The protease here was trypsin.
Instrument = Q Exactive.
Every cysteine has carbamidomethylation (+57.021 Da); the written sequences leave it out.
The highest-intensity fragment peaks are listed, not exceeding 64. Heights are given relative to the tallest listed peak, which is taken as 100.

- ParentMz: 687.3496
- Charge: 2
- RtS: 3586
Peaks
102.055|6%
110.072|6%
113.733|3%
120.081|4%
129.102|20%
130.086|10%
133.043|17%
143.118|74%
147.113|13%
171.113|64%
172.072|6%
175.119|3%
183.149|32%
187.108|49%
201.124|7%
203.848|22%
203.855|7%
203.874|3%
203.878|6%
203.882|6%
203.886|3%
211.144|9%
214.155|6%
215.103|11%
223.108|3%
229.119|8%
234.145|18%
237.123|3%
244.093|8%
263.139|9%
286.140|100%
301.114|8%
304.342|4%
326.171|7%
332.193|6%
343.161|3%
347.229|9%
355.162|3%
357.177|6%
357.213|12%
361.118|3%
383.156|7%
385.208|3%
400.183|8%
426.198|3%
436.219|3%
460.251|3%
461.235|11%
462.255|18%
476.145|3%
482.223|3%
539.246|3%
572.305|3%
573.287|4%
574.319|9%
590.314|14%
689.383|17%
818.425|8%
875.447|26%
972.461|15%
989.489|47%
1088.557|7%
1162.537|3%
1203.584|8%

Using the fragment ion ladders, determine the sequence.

The precursor at m/z 687.3496 with charge 2+ has a neutral mass of 1372.685 Da.

y series, read from the C-terminus, starting from water plus a proton (19.018):
y1 147.113: +128.095 = K
y2 234.145: +87.032 = S
y3 347.229: +113.084 = L/I
y4 462.255: +115.026 = D
y5 590.314: +128.059 = Q
y6 689.383: +99.069 = V
y7 818.425: +129.042 = E
y8 875.447: +57.022 = G
y9 989.489: +114.042 = N
y10 1088.557: +99.068 = V
y11 1203.584: +115.027 = D
Last y -> MH+ (whole peptide): 170.11 = a mass that would fit A + V, or G + L/I

b series, N-terminal residue first, counted from a proton (1.007):
b2 171.113: +170.106 = a mass that would fit A + V, or G + L/I
b3 286.140: +115.027 = D
b4 385.208: +99.068 = V

Putting the steps together: <170.106>DVNGEVQDLSK. This is not a full sequence. L = Leu or Ile.

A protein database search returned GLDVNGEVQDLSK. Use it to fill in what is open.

The gap of 170.106 is GL, calculated 170.106.
Its calculated mass is 1372.683 Da, and the precursor gives 1372.685.

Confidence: 0.99
Interpreted peaks:
- 102.06: E immonium
- 129.10: y1-H2O
- 130.09: y1-NH3
- 143.12: a2
- 147.11: y1
- 171.11: b2
- 172.07: int NG
- 187.11: int DV-CO
- 201.12: int LS
- 215.10: int DV
- 229.12: int LD
- 234.15: y2
- 244.09: int QD
- 286.14: b3
- 301.11: int NGE
- 343.16: int VQD
- 347.23: y3
- 357.18: int EVQ
- 357.21: a4
- 385.21: b4
- 400.18: int VNGE
- 462.26: y4
- 482.22: b5-NH3
- 539.25: b6-NH3
- 572.31: y5-H2O
- 573.29: y5-NH3
- 590.31: y5
- 689.38: y6
- 818.43: y7
- 875.45: y8
- 972.46: y9-NH3
- 989.49: y9
- 1088.56: y10
- 1203.58: y11